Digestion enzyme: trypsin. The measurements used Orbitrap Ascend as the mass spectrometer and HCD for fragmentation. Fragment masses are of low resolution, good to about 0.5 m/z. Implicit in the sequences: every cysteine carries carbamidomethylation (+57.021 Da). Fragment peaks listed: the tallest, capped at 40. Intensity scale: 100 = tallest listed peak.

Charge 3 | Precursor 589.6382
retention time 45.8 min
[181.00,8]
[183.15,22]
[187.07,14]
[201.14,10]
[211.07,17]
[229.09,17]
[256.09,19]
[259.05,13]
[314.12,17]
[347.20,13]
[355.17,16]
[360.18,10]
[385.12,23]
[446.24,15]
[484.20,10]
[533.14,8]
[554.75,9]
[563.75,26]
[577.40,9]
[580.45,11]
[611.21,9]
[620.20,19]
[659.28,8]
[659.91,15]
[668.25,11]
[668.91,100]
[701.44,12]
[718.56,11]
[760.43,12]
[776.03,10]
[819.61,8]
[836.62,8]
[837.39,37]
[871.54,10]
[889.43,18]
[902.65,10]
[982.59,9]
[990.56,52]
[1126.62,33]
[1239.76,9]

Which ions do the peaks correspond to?
256.09 y2; 314.12 b3-H2O; 355.17 y3; 446.24 y11+++; 484.20 y4; 563.75 y9++; 620.20 y10++; 659.91 y11-H2O++; 668.91 y11++; 718.56 y12++; 760.43 y6; 776.03 y13++; 819.61 y14++; 889.43 y7; 990.56 y8; 1126.62 y9; 1239.76 y10

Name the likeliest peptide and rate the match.
#1 ESDVPLK[+8.0142]TEEFEVTK[+8.0142] (prob. 99%)

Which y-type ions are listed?
y2, y3, y4, y6, y7, y8, y9, y10, y11, y12, y13 and y14.

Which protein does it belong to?
Myeloid-derived growth factor (MYDGF, Q969H8), residues 131 to 145.

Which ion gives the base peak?
Peak at m/z 668.91, assigned y11++: the last 11 residues (PLKTEEFEVTK), charge 2+.

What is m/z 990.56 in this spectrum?
Assignment for m/z 990.56: y8, i.e. the last 8 residues (TEEFEVTK), charge 1+.